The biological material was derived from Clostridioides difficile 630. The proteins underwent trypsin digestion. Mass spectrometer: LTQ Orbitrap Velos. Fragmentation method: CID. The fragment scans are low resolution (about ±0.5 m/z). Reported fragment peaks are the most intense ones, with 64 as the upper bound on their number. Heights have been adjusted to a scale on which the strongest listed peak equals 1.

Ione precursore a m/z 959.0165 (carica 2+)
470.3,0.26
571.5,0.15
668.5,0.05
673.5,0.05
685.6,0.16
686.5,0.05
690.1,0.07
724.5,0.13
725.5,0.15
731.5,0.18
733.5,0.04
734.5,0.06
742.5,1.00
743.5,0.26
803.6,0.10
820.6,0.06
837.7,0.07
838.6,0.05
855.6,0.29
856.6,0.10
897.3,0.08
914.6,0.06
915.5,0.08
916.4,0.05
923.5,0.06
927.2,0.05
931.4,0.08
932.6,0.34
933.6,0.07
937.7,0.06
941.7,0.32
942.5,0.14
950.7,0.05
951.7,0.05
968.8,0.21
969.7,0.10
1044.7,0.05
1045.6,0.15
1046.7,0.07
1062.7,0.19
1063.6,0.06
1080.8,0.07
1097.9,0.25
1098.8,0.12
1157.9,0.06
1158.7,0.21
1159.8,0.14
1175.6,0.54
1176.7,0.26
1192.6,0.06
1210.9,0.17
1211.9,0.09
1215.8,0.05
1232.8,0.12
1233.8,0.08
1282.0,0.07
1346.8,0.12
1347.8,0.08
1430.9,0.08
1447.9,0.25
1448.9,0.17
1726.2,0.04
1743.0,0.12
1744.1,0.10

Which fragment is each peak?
{"470.3": "y4", "571.5": "y5 +T", "685.6": "y6 +N", "742.5": "y7 +G", "855.6": "y8 +I", "968.8": "y9 +L", "1097.9": "y10 +E", "1210.9": "y11 +L", "1282.0": "y12 +A", "820.6": "b7", "1062.7": "b9 +EL", "1175.6": "b10 +I", "1232.8": "b11 +G", "1346.8": "b12 +N", "1447.9": "b13 +T", "1743.0": "b16 +PVV", "668.5": "y6-NH3", "724.5": "y7-H2O", "725.5": "y7-NH3", "837.7": "y8-H2O", "1080.8": "y10-NH3", "803.6": "b7-NH3", "931.4": "b8-H2O", "932.6": "b8-NH3", "1044.7": "b9-H2O", "1045.6": "b9-NH3", "1158.7": "b10-NH3", "1215.8": "b11-NH3", "1430.9": "b13-NH3", "1726.2": "b16-NH3", "686.5": "y6+i", "743.5": "y7+i", "856.6": "y8+i", "933.6": "b8-NH3+i", "969.7": "y9+i", "1046.7": "b9-NH3+i", "1063.6": "b9+i", "1098.8": "y10+i", "1159.8": "b10-NH3+i", "1176.7": "b10+i", "1211.9": "y11+i", "1233.8": "b11+i", "1347.8": "b12+i", "1448.9": "b13+i", "1744.1": "b16+i"}

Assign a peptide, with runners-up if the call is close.
MLYNNALELIGNTPVVR
P(correct): 0.99

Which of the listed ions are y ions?
y4, y5, y6, y7, y8, y9, y10, y11 and y12.